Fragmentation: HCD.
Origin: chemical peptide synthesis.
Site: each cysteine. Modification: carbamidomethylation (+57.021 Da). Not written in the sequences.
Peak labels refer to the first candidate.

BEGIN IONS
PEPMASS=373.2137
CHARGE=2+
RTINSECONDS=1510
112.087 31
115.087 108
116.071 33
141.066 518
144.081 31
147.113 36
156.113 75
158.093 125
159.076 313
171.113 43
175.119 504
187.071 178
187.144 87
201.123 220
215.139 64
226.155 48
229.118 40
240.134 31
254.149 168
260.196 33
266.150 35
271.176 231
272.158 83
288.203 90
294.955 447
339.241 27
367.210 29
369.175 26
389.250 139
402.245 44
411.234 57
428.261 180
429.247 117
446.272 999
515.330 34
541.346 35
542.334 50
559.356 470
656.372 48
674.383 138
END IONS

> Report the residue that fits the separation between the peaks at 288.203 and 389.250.
The separation is 101.047, consistent with threonine (T) at residue mass 101.048.

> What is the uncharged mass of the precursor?
Using (m/z − 1.00728) × 2, the mass is 744.413 Da.

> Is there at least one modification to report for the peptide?
None to report.

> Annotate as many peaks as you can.
mz,ion
112.087,imm(R-NH3)
158.093,y1-NH3
159.076,a2
171.113,int(LG)
175.119,y1
187.071,b2
187.144,int(TL-CO)
201.123,int(DL-CO)
215.139,int(TL)
229.118,int(DL)
271.176,y2-NH3
272.158,a3
288.203,y2
389.250,y3
428.261,y4-H2O
429.247,y4-NH3
446.272,y4
541.346,y5-H2O
542.334,y5-NH3
559.356,y5
656.372,y6-H2O
674.383,y6

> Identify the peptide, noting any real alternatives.
ADLGTLR
Match confidence: 99%

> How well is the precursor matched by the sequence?
Calculation gives m/z 373.2138, hence an error of -0.2 ppm.